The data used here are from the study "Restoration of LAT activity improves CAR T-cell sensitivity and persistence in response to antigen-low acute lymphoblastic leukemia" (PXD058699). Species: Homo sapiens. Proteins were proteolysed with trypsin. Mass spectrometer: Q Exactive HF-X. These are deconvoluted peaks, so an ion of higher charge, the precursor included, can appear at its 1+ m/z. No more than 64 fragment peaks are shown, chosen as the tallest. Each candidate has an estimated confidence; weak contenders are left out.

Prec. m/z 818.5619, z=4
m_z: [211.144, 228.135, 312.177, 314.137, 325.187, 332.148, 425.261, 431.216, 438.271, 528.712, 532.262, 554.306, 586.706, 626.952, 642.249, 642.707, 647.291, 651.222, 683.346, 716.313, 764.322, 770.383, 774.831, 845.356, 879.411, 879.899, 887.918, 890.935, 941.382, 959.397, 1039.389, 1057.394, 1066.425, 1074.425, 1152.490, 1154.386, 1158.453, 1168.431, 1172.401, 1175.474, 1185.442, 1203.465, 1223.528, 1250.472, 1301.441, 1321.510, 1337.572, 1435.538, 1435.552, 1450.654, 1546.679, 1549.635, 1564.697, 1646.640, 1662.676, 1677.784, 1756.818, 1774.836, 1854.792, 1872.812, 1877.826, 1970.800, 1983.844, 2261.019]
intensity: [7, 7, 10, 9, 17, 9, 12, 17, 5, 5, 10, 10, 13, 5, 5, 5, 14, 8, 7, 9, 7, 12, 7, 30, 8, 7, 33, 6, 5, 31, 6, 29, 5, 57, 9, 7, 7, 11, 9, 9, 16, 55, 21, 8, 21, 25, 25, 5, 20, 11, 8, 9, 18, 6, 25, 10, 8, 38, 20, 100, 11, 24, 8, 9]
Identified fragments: 312.177 -> y2+ +HR | 425.261 -> y3+ +L | 554.306 -> y4+ +E | 683.346 -> y5+ +E | 770.383 -> y6+ +S | 1066.425 -> y8+ +S[Phospho]E | 1646.640 -> y13+ | 1970.800 -> y16+ +PLN | 332.148 -> b3+ +GHH | 431.216 -> b4+ +V | 532.262 -> b5+ +T | 647.291 -> b6+ +D | 1057.394 -> b9+ +S[Phospho]EN | 1172.401 -> b10+ +D | 586.706 -> b10++ | 1301.441 -> b11+ +E | 651.222 -> b11++ | 1250.472 -> y10-H3PO4+ | 1321.510 -> y11-H3PO4+ | 1435.552 -> y12-H3PO4+ | 774.831 -> y13-H3PO4++ | 1662.676 -> y14-H3PO4+ | 1872.812 -> y16-H3PO4+ | 314.137 -> b3-H2O+ | 716.313 -> b7-H3PO4+ | 845.356 -> b8-H3PO4+ | 959.397 -> b9-H3PO4+ | 1074.425 -> b10-H3PO4+ | 1154.386 -> b10-H2O+ | 1203.465 -> b11-H3PO4+ | 642.707 -> b11-NH3++ | 764.322 -> b14-H3PO4++ | 211.144 -> int PL | 228.135 -> int LN | 325.187 -> int PLN | 438.271 -> int PLNL
ID: GHHVTDS[Phospho]ENDEPLNLNAS[Phospho]DS[Phospho]ESEELHR
Confidence in the match: 90%
Error: +0.2 ppm | Bond coverage: 14 of 26 | Source protein: Protein IWS1 homolog (IWS1, Q96ST2) | Taxon: Homo sapiens